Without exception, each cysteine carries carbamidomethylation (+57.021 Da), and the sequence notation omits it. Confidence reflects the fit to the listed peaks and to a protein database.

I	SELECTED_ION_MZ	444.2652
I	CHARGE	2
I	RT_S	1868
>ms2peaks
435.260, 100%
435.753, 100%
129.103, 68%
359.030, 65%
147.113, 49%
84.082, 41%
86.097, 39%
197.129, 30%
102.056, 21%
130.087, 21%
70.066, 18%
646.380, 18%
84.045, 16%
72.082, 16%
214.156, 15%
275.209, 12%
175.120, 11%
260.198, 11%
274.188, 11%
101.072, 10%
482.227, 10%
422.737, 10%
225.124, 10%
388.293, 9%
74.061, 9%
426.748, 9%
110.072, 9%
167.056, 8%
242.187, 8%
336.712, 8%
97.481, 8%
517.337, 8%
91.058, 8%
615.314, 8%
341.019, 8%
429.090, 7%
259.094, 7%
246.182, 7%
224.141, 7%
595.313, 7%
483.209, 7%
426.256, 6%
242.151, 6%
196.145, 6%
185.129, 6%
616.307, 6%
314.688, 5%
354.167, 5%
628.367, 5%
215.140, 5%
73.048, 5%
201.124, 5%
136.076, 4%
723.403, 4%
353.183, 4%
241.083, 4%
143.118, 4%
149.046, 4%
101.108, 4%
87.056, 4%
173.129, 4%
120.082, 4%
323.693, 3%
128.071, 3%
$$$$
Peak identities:
- 147.113: y1 +K
- 260.198: y2 +L
- 388.293: y3 +K
- 517.337: y4 +E
- 646.380: y5 +E
- 323.693: y5^2
- 242.151: b2 +QL
- 129.103: y1-H2O
- 130.087: y1-NH3
- 242.187: y2-H2O
- 628.367: y5-H2O
- 314.688: y5-H2O^2
- 224.141: b2-H2O
- 225.124: b2-NH3
- 353.183: b3-H2O
- 354.167: b3-NH3
- 482.227: b4-H2O
- 483.209: b4-NH3
- 723.403: b6-H2O
- 101.072: a1
- 214.156: a2
- 435.260: precursor-H2O^2
- 435.753: precursor-NH3^2
- 241.083: internal-EE-H2O
- 259.094: internal-EE
- 84.045: imm(E-H2O)
- 84.082: imm(K-NH3)
- 86.097: imm(L/I)
- 101.108: imm(K)
- 102.056: imm(E)
Leading candidate: QLEEKLK
Conf.: moderate
Runners-up: QLEEIKK, very weak
Precursor neutral mass: 886.516 Da

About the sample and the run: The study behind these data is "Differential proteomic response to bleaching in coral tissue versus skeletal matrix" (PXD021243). The study compares how the proteome of coral tissue and skeletal matrix of Montipora capitata responds to thermal bleaching. Colonies were split into clonal halves kept at ambient (about 25 °C) or raised (about 30 °C) temperature. The runs deposited here are skeletal matrix samples from non-bleached corals. Conditions of this sample: organism: Montipora capitata; material: skeletal matrix; treatment: non-bleached. Proteolysis was carried out with trypsin. Instrument used: Q Exactive. Fragmentation used: HCD.